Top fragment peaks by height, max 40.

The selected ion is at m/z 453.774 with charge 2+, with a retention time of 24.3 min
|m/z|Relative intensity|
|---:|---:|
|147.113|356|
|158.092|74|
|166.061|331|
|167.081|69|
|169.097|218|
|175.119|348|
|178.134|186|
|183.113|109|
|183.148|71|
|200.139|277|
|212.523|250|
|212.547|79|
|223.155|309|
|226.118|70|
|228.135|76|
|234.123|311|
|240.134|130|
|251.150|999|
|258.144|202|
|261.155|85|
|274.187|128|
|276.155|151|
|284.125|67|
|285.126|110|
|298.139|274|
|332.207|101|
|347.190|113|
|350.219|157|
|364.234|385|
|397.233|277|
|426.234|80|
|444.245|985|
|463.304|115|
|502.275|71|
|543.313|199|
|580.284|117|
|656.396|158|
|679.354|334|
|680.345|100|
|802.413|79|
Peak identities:
147.11: y1 +K
276.16: y2 +E
347.19: y3 +A
444.25: y4 +P
543.31: y5 +V
656.40: y6 +L
397.23: y7++ +H
251.15: b2 +LH
364.23: b3 +L
463.30: b4 +V
258.14: y2-H2O
426.23: y4-H2O
223.16: a2
169.10: internal PA
298.14: internal PAE
350.22: internal HLV
Likeliest peptide: LHLVPAEK, almost certain, 99%
Calculated mass: 905.5335 Da; Bonds covered: 7 of 7; Taxon: Homo sapiens; Observed mass: 905.533 Da; Residues the ladder does not order: none

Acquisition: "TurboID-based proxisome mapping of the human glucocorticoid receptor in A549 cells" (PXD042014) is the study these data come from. The sample is from Homo sapiens. The peptides come from proteins digested with trypsin. Mass spectrometer Q Exactive HF, fragmentation HCD.